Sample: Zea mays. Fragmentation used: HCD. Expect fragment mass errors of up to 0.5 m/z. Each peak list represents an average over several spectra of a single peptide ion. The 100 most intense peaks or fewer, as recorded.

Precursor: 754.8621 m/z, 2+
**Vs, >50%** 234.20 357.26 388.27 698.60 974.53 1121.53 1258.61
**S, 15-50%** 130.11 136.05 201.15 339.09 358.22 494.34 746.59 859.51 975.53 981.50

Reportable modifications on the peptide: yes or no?
No, none to report.

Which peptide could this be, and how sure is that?
LHHFDSDYFSIK (very high)

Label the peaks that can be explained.
y1-17 130.11 | immonium Y 136.05 | b3 388.27 | y4 494.34 | y11^2+ 698.60 | y7 859.51 | y8 974.53 | y8 isotope 975.53 | y9 1121.53 | y10 1258.61

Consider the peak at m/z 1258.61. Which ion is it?
The ion y10 gives the peak at m/z 1258.61; it corresponds to the last 10 residues (HFDSDYFSIK), charge 1+.

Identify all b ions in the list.
b3.

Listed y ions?
y4, y7, y8, y9, y10 and y11.